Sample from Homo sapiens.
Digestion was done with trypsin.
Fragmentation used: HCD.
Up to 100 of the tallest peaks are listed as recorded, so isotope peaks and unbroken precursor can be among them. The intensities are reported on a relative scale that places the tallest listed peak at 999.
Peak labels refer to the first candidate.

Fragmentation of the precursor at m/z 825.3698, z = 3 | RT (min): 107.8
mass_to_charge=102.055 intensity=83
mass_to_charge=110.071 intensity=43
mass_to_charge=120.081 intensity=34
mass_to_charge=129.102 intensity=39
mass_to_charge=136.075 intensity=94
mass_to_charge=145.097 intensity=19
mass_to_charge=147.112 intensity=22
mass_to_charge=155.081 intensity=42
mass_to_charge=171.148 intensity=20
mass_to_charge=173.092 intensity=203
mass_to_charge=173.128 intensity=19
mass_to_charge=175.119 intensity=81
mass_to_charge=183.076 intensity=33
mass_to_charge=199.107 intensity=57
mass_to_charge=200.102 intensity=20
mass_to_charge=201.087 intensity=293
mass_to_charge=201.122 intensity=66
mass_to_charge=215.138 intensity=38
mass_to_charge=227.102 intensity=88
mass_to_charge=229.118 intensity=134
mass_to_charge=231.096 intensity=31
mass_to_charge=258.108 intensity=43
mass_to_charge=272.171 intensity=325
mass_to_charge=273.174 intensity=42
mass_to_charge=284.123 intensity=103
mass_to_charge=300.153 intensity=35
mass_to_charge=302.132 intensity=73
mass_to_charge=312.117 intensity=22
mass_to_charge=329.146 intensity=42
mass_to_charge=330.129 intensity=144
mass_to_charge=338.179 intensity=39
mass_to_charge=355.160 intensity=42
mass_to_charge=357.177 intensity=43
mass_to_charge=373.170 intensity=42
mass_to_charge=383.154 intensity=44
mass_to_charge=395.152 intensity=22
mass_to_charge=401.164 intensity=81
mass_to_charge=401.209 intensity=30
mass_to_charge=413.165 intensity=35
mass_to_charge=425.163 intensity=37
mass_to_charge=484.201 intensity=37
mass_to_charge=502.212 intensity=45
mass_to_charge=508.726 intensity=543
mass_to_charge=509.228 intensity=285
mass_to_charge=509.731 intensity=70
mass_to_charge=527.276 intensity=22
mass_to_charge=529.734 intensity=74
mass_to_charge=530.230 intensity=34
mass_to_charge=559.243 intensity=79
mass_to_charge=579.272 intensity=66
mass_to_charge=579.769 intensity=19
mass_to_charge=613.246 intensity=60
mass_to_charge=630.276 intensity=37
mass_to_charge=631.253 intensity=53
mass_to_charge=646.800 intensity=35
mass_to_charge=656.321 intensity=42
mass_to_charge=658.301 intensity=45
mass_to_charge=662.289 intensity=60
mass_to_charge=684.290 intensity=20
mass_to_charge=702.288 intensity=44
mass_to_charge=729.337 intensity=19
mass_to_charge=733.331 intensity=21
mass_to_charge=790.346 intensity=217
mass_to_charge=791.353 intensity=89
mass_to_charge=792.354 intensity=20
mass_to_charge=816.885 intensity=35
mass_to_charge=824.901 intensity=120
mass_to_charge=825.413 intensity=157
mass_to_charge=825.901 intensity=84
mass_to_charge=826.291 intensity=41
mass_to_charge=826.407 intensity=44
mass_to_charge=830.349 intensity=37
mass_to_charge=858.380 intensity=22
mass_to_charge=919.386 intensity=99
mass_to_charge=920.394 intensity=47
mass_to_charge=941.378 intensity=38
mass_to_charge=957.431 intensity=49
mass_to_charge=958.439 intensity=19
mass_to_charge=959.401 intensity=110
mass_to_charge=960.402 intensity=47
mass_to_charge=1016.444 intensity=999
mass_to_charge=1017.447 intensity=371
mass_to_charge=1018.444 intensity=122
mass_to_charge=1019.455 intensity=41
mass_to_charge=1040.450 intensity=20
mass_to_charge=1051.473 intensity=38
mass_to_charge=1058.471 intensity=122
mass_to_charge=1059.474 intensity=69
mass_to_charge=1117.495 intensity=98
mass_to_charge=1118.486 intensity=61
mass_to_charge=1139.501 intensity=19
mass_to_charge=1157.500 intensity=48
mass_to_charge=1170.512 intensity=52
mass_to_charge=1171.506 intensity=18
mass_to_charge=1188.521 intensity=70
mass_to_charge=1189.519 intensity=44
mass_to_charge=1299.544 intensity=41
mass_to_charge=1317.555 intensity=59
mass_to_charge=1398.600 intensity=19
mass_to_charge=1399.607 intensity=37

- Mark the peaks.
  y1+ +R at 175.119, y2+ +P at 272.171, y3+ +E at 401.209, y5+ +C[Carbamidomethyl]T at 662.289, y6+ +A at 733.331, y7+ +G at 790.346, y8+ +E at 919.386, y9+ +P at 1016.444, y9++ at 508.726, y10+ +T at 1117.495, y10++ at 559.243, y11+ +A at 1188.521, y12+ +E at 1317.555, b2+ +AE at 201.087, b3+ +E at 330.129, b4+ +A at 401.164, b5+ +T at 502.212, b6+ +E at 631.253, b7+ +A at 702.288, b8+ +Q at 830.349, b9+ +E at 959.401, b10+ +V at 1058.471, y11-H2O+ at 1170.512, y12-H2O+ at 1299.544, y13-NH3+ at 1399.607, b2-H2O+ at 183.076, b3-H2O+ at 312.117, b4-H2O+ at 383.154, b5-H2O+ at 484.201, b6-H2O+ at 613.246, b7-H2O+ at 684.290, b9-H2O+ at 941.378, b10-H2O+ at 1040.450, b11-H2O+ at 1139.501, a2+ at 173.092, a3+ at 302.132, a4+ at 373.170, internal TP at 199.107, internal AQ at 200.102, internal EV-CO at 201.122, internal PE at 227.102, internal EV at 229.118, internal TE at 231.096, internal QE at 258.108, internal PEG at 284.123, internal VEA at 300.153, internal EAQ at 329.146, internal PEGA at 355.160, internal QEV at 357.177, E immonium at 102.055, y2+ isotope at 273.174, y9++ isotope at 509.228, y9++ 2nd isotope at 509.731, y7+ isotope at 791.353, y7+ 2nd isotope at 792.354, y8+ isotope at 920.394, b9+ isotope at 960.402, y9+ isotope at 1017.447, y9+ 2nd isotope at 1018.444, y9+ 3rd isotope at 1019.455, b10+ isotope at 1059.474, y11-H2O+ isotope at 1171.506, y11+ isotope at 1189.519

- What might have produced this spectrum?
  #1 AEEATEAQEVVEATPEGAC[Carbamidomethyl]TEPR (prob. 99%)

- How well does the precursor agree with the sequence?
  The calculated m/z comes out at 825.3711, for an error of -1.6 ppm.

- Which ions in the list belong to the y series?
  y1, y2, y3, y5, y6, y7, y8, y9, y10, y11 and y12.

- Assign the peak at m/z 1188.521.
  At m/z 1188.521: y11+, corresponding to the last 11 residues (ATPEGACTEPR), charge 1+.

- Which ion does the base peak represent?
  m/z 1016.444 is identified as y9+, representing the last 9 residues (PEGACTEPR), charge 1+.